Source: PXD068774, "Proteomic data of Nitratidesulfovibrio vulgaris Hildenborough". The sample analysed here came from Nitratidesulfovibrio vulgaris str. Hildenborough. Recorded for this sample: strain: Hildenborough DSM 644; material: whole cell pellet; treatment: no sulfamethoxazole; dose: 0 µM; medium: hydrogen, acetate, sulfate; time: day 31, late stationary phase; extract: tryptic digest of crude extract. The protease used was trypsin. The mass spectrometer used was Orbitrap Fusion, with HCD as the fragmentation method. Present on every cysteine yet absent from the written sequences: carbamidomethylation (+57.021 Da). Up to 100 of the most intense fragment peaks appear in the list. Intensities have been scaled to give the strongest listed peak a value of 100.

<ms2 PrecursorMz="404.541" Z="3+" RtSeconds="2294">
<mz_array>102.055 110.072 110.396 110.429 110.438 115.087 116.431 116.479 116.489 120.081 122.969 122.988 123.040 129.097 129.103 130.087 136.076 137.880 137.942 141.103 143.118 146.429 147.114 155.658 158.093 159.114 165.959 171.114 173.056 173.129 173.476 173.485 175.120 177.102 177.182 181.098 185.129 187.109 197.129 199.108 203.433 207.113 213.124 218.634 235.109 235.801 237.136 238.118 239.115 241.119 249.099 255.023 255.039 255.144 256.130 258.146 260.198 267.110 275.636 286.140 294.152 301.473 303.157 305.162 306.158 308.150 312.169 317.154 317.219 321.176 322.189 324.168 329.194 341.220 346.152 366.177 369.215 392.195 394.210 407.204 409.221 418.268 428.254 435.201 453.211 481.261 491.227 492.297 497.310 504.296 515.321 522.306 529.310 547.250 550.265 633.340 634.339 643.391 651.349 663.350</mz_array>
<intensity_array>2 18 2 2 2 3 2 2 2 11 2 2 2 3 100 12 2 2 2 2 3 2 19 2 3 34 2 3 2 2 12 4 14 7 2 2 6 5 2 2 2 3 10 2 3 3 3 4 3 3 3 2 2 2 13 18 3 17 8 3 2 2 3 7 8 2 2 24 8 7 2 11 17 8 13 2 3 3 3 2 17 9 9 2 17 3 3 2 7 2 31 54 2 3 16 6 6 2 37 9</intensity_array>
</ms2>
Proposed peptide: SVHEPM[Oxidation]PTGIK (99%)
Formula: C52H86N14O17S; Calculated monoisotopic mass: 1210.6016 Da; Intensity explained: 43%; Cleavages seen: 9 of 10; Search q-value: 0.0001; Species: Nitratidesulfovibrio vulgaris
Assigned peaks: 129.103 = y1-H2O | 159.114 = y3++ | 515.321 = y5 | 147.114 = y1 | 110.072 = imm. H | 453.211 = b4 | 550.265 = b5 | 256.130 = PTG internal | 130.087 = y1-NH3 | 324.168 = b3 | 418.268 = y4 | 275.636 = b5++ | 317.219 = y3 | 306.158 = b3-H2O | 497.310 = y5-H2O | 187.109 = b2 | 238.118 = PTG-H2O internal | 260.198 = y2 | 369.215 = PTGI internal | 366.177 = VHE internal | 435.201 = b4-H2O | 102.055 = imm. E